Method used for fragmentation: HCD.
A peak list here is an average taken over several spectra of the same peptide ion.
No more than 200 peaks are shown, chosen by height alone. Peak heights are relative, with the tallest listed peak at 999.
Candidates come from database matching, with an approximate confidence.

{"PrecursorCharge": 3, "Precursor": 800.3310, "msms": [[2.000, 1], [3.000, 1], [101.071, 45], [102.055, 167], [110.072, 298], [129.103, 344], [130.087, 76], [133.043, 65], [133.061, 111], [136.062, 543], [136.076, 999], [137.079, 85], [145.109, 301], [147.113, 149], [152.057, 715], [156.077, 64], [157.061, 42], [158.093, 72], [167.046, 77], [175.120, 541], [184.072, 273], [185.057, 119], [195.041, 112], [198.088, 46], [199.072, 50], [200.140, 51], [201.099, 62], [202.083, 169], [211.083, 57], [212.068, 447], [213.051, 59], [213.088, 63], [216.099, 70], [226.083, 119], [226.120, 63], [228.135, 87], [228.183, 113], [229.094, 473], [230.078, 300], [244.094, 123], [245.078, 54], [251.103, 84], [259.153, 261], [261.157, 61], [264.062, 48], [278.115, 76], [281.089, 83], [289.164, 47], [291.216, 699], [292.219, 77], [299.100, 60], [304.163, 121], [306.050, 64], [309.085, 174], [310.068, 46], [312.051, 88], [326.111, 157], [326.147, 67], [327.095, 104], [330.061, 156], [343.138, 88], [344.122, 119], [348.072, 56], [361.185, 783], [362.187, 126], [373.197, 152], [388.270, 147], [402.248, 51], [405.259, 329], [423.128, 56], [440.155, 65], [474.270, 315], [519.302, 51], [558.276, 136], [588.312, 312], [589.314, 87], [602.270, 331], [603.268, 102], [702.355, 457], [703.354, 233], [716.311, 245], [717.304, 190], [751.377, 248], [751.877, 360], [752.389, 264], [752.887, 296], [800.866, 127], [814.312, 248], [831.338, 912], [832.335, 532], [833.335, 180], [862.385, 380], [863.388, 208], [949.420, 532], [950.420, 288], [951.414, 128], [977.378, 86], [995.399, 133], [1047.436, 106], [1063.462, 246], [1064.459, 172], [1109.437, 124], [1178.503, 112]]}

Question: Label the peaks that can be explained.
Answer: 175.12 = y1 +R, 304.16 = y2 +E, 361.19 = y3 +G, 474.27 = y4 +L, 588.31 = y5 +N, 702.36 = y6 +N, 862.39 = y7 +C[Carbamidomethyl], 949.42 = y8 +S, 1063.46 = y9 +N, 259.15 = b1 +[iTRAQ4plex]-N, 373.20 = b2 +N, 602.27 = b4 +DN, 716.31 = b5 +N, 831.34 = b6 +D, 158.09 = y1-NH3, 814.31 = b6-NH3, 977.38 = b7-NH3, 343.14 = internal NNN, 344.12 = internal NDN, 102.06 = E immonium, 133.04 = C(cam) immonium, 136.08 = Y immonium, 145.11 = whole tag, 137.08 = Y immonium+i, 362.19 = y3+i, 589.31 = y5+i, 603.27 = b4+i, 703.35 = y6+i, 717.30 = b5+i, 832.34 = b6+i, 833.34 = b6+2i, 863.39 = y7+i, 950.42 = y8+i, 951.41 = y8+2i, 1064.46 = y9+i

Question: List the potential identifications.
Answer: [iTRAQ4plex]-NNDNNDYNNNNSC[Carbamidomethyl]NNLGER - confident, 99%

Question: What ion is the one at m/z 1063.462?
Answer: m/z 1063.462 is y9: the last 9 residues (NSCNNLGER), charge 1+.

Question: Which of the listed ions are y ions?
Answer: y1, y2, y3, y4, y5, y6, y7, y8 and y9.

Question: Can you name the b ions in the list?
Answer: b1, b2, b4, b5 and b6.